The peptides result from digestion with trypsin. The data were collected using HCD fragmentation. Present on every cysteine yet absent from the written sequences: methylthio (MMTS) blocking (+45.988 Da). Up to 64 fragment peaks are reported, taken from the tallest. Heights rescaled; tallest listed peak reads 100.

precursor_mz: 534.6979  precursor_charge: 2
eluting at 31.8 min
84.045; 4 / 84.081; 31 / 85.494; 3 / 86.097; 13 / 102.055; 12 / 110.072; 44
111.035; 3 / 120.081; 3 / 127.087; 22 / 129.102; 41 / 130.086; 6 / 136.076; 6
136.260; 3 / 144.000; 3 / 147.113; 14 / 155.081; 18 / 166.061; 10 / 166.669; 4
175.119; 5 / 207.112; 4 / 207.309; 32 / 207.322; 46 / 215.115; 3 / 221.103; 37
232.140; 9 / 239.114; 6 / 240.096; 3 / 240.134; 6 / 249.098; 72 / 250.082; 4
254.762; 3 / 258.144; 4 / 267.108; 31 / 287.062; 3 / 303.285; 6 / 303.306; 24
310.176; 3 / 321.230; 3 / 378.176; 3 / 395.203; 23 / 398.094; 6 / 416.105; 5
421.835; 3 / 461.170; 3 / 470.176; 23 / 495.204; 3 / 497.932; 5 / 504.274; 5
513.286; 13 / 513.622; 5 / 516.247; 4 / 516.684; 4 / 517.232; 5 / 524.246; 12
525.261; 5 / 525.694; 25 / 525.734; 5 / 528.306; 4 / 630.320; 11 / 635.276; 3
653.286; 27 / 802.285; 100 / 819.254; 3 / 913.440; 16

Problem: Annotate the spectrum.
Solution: y1 +R at 175.119 | y2 +G at 232.140 | y3 +Y at 395.203 | y4 +E at 524.246 | y5 +E at 653.286 | y6 +C at 802.285 | y7^2 +H at 470.176 | b2 +EH at 267.108 | b3 +C at 416.105 | y2-17 at 215.115 | y3-17 at 378.176 | y5-18 at 635.276 | y7-18^2 at 461.170 | b2-18 at 249.098 | b3-18 at 398.094 | a1 at 102.055 | a2 at 239.114 | parent-18^2 at 525.694 | internal-HC at 287.062 | imm(E-18) at 84.045 | imm(H) at 110.072 | imm(Y) at 136.076

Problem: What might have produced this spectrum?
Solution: {"EHCEEYGR": "99%"}

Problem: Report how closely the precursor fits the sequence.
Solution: m/z (calc) = 534.6973; error = +1.1 ppm.

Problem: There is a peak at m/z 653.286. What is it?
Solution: The ion at m/z 653.286 is y5, corresponding to the last 5 residues (EEYGR), charge 1+.

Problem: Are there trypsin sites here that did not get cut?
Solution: No.